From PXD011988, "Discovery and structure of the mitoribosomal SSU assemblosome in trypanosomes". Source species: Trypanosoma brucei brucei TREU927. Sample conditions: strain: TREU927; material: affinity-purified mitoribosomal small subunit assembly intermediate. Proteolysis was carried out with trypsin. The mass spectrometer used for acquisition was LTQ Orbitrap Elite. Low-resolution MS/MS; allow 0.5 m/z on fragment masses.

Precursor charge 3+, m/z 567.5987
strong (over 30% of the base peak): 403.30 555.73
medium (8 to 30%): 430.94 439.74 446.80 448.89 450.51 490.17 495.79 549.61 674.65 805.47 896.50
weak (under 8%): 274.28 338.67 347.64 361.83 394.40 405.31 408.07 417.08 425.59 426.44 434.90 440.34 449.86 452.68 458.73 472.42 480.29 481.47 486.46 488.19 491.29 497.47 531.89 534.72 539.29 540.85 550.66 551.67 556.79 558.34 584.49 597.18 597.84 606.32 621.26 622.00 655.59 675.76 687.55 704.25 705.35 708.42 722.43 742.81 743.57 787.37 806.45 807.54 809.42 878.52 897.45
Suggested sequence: SWHTPLSSPSMWER, almost certain, 99%
PTMs: none
Share of listed intensity explained: 37%
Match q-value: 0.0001
Protein's organism: Trypanosoma brucei
Measured neutral mass: 1699.774 Da
Order not fixed by the main ion series: S1-L6, W12-R14
Peaks accounted for: 403.30 (y6²⁺), 805.47 (y6), 896.50 (b8), 490.17 (y3 or y8²⁺), 446.80 (y7²⁺), 448.89 (b8²⁺), 439.74 (b8-H2O²⁺), 806.45 (y6 iso1), 621.26 (y4), 708.42 (y5), 722.43 (b6), 606.32 (b11²⁺), 809.42 (b7), 897.45 (b8 iso1), 540.85 (b10²⁺), 405.31 (b7²⁺), 787.37 (y6-H2O)